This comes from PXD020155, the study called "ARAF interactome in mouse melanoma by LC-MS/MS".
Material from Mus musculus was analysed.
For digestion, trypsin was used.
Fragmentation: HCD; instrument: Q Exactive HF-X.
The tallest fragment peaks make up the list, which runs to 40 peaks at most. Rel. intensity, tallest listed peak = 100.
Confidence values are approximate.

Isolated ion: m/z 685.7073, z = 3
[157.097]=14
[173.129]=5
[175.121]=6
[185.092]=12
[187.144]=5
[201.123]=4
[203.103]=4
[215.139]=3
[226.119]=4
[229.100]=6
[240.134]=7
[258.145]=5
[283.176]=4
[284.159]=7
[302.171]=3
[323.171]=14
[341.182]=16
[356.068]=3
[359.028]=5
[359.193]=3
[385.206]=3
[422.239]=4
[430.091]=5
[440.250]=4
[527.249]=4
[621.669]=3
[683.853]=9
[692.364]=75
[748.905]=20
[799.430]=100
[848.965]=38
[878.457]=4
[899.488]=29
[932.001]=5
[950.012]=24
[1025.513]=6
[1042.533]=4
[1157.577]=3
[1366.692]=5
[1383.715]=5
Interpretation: GVTTVTLPMIFNSSYLRR
Estimated confidence: high, 90%
Chemical formula: C92H151N25O26S
Calculated mass: 2054.0983 Da
Precursor mass error: +0.9 ppm
Bond coverage: 7 of 17
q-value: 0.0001
Observed mass: 2054.100 Da
Matched peaks:
175.12 y1
1383.72 y11
692.36 y11(2+)
748.91 y12(2+)
799.43 y13(2+)
848.97 y14(2+)
899.49 y15(2+)
950.01 y16(2+)
157.10 b2
258.15 b3
359.19 b4
1025.51 y8-17
1366.69 y11-17
683.85 y11-17(2+)
240.13 b3-18
341.18 b4-18
440.25 b5-18
932.00 b17-18(2+)
173.13 internal VT-28
185.09 internal TT-18
187.14 internal TL-28
201.12 internal VT
203.10 internal TT
215.14 internal TL
229.10 internal PM
284.16 internal VTT-18
302.17 internal VTT